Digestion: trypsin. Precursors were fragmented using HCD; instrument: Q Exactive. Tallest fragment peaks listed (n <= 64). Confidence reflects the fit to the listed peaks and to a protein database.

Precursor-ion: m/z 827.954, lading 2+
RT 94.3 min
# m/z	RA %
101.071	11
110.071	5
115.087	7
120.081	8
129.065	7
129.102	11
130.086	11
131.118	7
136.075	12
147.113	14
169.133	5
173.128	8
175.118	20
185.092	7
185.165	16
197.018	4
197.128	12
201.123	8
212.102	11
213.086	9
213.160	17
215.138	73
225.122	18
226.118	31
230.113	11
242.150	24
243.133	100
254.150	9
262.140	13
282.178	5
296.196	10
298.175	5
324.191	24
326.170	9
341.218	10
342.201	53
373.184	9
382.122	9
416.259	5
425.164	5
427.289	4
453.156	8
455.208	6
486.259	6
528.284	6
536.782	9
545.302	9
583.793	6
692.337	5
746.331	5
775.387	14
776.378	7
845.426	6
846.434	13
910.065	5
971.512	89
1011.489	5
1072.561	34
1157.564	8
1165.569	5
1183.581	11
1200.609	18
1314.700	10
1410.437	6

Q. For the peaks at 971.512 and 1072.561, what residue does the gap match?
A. The residue mass of threonine (T) is 101.048, which matches the gap of 101.049.

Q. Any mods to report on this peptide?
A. Modifications to report: none.

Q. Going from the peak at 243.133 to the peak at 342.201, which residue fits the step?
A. For a gap of 99.068, the match is valine (V), with residue mass 99.068.

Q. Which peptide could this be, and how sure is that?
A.
1. EIVLQTPVTEEQIR (prob. 99%)

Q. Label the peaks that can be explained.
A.
  243.13 b2
  971.51 y8
  215.14 a2
  342.20 b3
  1072.56 y9
  242.15 LQ internal
  324.19 b3-H2O
  175.12 y1
  1200.61 y10
  225.12 b2-H2O
  213.16 IV internal
  185.17 IV-CO internal
  775.39 y6
  197.13 PV internal
  230.11 QT internal
  1183.58 y10-NH3
  101.07 imm Q
  212.10 QT-H2O internal
  341.22 VLQ internal
  545.30 y4
  536.78 y9 2+
  201.12 VT internal
  173.13 VT-CO internal
  486.26 y8 2+
  298.18 TPV internal
  416.26 y3
  169.13 PV-CO internal

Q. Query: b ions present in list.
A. b2 and b3.

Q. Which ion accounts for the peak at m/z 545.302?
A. The signal at m/z 545.302 is annotated y4: the last 4 residues (EQIR), charge 1+.